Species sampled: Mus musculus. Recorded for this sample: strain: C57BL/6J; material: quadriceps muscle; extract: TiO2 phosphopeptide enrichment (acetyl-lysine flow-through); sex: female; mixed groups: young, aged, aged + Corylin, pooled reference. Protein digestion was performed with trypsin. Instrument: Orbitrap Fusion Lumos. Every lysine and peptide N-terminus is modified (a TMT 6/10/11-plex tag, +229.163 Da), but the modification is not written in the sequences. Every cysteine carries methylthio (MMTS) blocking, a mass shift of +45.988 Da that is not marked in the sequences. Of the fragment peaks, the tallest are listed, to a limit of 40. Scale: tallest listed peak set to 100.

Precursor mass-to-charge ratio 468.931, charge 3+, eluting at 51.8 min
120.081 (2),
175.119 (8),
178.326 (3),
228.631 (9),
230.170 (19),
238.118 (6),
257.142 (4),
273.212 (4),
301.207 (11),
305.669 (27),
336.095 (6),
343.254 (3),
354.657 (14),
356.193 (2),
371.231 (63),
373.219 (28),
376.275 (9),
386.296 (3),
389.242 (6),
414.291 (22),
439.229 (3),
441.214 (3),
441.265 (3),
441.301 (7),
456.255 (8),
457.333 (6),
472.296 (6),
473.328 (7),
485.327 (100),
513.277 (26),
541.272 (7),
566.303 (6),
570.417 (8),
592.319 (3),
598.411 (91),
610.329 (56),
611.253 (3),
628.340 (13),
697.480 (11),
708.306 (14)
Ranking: {"ALALVPGT[+79.9663]PTR": "very high, 99%"}
Theoretical neutral mass: 1403.7741 Da
Intensity explained: 76%
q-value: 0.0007
Protein's organism: Mus musculus
Observed mass: 1403.771 Da
Residues whose order the peaks leave open: G7-T8, P9-T10
Annotation:
mz,ion
175.119,y(1)
373.219,y(3)
611.253,y(5)
708.306,y(6)
354.657,y(6)^2
301.207,b(1)
414.291,b(2)
485.327,b(3)
598.411,b(4)
697.480,b(5)
356.193,y(3)-17
456.255,y(4)-98
228.631,y(4)-98^2
513.277,y(5)-98
257.142,y(5)-98^2
610.329,y(6)-98
305.669,y(6)-98^2
273.212,a(1)
386.296,a(2)
457.333,a(3)
570.417,a(4)
336.095,int(PGT[+79.9663])
230.170,whole tag